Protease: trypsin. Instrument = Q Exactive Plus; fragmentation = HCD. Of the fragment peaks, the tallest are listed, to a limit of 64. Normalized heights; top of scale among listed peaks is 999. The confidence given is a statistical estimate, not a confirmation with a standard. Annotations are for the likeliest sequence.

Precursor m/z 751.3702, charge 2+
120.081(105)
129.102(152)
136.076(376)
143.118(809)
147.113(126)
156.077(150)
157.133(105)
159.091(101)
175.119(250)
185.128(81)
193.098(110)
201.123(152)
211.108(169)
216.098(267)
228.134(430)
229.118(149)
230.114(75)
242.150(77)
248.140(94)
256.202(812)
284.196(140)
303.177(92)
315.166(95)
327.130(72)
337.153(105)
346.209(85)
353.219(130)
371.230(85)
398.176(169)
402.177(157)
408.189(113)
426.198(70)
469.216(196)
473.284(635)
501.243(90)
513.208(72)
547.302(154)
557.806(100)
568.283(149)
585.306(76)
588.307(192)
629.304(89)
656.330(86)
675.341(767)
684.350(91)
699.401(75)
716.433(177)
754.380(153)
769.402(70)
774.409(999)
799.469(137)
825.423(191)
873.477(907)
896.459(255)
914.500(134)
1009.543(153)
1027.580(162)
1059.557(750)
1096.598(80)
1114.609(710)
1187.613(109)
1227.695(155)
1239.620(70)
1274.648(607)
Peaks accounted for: 156.077 y1 +H, 398.176 y4 +GNA, 469.216 y5 +A, 568.283 y6 +V, 754.380 y8 +SV, 825.423 y9 +A, 896.459 y10 +A, 1009.543 y11 +L, 136.076 Y immonium
Sequence: GSGYQLAASVVAGNAH
ID confidence: fairly high, 90%
Runners-up: nothing close
Monoisotopic mass: 1500.7321 Da; Backbone bonds with an ion: 8 of 15; Measured neutral mass: 1500.726 Da; Order taken from the database: G1-Q5, S9-V10, G13-A15
Another precursor seems to contribute: VQSQWVVSDGQLR (2+, m/z 751.39): 175.119 y1, 228.134 b2, 315.166 b3, 473.284 y4, 588.307 y5, 629.304 b5, 675.341 y6, 774.409 y7, 873.477 y8, 1059.557 y9, 1187.613 y10, 1274.648 y11